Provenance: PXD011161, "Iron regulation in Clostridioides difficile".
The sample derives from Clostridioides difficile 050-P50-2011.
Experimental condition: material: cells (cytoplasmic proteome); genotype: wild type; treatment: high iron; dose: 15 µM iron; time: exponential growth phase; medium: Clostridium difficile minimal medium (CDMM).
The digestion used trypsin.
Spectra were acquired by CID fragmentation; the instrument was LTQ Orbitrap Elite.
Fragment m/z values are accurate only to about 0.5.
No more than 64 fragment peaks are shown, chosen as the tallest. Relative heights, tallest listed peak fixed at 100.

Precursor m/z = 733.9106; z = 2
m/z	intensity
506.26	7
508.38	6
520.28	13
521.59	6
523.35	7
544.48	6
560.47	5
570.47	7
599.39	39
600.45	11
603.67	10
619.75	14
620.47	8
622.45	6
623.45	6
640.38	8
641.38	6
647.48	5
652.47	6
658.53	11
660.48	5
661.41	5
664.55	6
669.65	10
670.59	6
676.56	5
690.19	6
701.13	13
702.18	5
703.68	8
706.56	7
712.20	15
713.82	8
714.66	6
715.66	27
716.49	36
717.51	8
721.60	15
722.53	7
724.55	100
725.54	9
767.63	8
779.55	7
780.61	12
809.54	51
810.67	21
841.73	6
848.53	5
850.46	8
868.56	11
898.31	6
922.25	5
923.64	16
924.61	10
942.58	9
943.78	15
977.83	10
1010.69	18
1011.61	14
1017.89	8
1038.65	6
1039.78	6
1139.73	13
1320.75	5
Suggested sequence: EVVESNPIPELLK (0.99)
Backbone bonds with an ion: 7 of 12
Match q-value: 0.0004
Organism: Clostridioides difficile
Precursor neutral mass: 1465.807 Da
Residues whose order the peaks leave open: P7-I8, P9-L12
Identified fragments:
p-H2O++: 724.55
y(7): 809.54
y(5): 599.39
y(7) isotope: 810.67
y(9): 1010.69
y(8): 923.64
y(9) isotope: 1011.61
y(10): 1139.73
y(5) isotope: 600.45
b(6): 658.53
b(8): 868.56
y(12)++: 669.65
y(8) isotope: 924.61
b(6)-H2O: 640.38
b(8)-H2O: 850.46
y(10)++: 570.47
b(5): 544.48
b(12): 1320.75